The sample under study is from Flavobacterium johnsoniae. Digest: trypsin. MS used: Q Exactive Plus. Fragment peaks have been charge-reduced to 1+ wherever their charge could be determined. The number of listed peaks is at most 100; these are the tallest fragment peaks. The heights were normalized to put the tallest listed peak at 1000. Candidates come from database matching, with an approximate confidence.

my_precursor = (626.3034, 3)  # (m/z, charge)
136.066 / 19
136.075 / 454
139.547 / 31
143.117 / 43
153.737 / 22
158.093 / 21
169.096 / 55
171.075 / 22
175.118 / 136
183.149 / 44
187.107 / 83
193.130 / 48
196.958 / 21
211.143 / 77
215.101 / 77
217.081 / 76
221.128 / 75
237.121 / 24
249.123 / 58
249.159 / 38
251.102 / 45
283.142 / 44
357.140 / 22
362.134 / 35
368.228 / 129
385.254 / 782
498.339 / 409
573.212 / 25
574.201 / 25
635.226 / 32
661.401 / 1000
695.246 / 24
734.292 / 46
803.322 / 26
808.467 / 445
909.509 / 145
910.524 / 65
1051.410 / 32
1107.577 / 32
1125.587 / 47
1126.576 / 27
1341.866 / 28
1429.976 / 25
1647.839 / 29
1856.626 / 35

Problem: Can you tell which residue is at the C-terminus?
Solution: Arginine [R].

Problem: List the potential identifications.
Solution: VDYTDGTSETFYIPLR
Certainty: confident, 99%
Other possibilities: none

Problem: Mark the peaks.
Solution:
175.118	y1+ +R
385.254	y3+ +PL
193.130	y3++
498.339	y4+ +I
661.401	y5+ +Y
808.467	y6+ +F
909.509	y7+ +T
1125.587	y9+ +SE
215.101	b2+ +VD
158.093	y1-NH3+
368.228	y3-NH3+
1107.577	y9-H2O+
734.292	b7-H2O+
1051.410	b10-H2O+
187.107	a2+
183.149	IP-CO internal
211.143	IP internal
217.081	TD internal
221.128	TF-CO internal
249.123	TF internal
136.075	imm. Y

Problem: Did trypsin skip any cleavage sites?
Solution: None.

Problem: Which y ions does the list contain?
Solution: y1, y3, y4, y5, y6, y7 and y9.

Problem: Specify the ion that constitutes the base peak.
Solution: The ion at m/z 661.401 is y5+, corresponding to the last 5 residues (YIPLR), charge 1+.